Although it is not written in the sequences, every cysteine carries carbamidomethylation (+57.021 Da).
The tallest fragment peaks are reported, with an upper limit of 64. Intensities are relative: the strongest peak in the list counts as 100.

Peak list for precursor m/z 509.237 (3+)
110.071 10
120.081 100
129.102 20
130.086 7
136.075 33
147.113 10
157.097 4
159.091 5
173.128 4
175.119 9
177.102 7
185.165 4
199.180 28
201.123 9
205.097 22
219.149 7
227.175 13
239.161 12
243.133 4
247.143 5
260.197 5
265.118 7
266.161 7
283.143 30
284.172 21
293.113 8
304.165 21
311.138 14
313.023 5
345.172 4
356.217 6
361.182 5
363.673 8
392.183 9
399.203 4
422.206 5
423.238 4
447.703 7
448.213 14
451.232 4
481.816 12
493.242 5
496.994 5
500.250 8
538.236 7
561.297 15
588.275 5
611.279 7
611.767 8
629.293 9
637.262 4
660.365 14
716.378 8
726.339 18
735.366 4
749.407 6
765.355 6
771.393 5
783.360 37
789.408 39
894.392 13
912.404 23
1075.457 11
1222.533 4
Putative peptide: FGVFYEGPETDHK (confident, 99%)
PTMs: none; Elemental formula: C71H96N16O22; Share of listed intensity explained: 67%; Taxon: Homo sapiens; Precursor neutral mass: 1524.689 Da; Residues the ladder does not order: F1-G2, T10-D11
Peak identities: y1 +K = 147.113, y2 +H = 284.172, y4 +TD = 500.250, y5 +E = 629.293, y6 +P = 726.339, y6++ = 363.673, y7 +G = 783.360, y7++ = 392.183, y8 +E = 912.404, y9 +Y = 1075.457, y9++ = 538.236, y10 +F = 1222.533, y10++ = 611.767, b2 +FG = 205.097, b3 +V = 304.165, b4 +F = 451.232, y1-H2O = 129.102, y1-NH3 = 130.086, y2-H2O = 266.161, y5-H2O = 611.279, y7-H2O = 765.355, y8-H2O = 894.392, y8-H2O++ = 447.703, a2 = 177.102, a4 = 423.238, int. GV = 157.097, int. VF-CO = 219.149, int. VF = 247.143, int. YE-CO = 265.118, int. FY-CO = 283.143, int. YE = 293.113, int. FY = 311.138, imm. H = 110.071, imm. F = 120.081, imm. Y = 136.075

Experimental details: Origin (species): Homo sapiens. Fragmentation technique: HCD.